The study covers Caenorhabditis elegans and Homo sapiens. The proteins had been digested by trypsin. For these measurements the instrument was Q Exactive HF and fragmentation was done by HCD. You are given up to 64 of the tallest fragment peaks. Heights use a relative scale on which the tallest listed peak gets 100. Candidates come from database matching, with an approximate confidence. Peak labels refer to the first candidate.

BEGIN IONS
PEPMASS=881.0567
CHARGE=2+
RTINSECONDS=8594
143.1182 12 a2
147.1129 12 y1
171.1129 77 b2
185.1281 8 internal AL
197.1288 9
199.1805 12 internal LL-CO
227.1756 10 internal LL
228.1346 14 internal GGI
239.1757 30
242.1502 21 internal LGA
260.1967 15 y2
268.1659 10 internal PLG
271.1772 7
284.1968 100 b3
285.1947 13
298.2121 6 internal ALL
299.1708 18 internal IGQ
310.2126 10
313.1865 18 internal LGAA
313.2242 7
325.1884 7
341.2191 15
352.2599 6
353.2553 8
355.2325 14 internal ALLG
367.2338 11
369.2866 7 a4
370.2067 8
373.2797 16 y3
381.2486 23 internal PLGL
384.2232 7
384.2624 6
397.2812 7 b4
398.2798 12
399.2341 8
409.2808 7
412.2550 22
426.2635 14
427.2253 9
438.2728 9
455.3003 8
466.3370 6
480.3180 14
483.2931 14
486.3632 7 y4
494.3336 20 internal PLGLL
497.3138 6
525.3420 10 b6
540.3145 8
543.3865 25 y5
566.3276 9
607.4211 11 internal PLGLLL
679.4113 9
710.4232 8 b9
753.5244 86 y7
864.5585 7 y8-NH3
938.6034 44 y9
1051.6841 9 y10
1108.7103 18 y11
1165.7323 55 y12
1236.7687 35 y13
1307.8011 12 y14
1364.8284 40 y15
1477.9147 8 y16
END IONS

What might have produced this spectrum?
VALLGAAGGIGQPLGLLLK
Chance of being right: 99%

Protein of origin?
Malate dehydrogenase, mitochondrial (mdh-2, O02640, Caenorhabditis elegans), residues 31 to 49.

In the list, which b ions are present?
b2, b3, b4, b6 and b9.

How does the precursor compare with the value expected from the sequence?
The calculated m/z is 881.0535, so the error is +3.7 ppm.

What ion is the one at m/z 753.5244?
m/z: 753.5244 | Ion: y7 | Description: the last 7 residues (PLGLLLK), charge 1+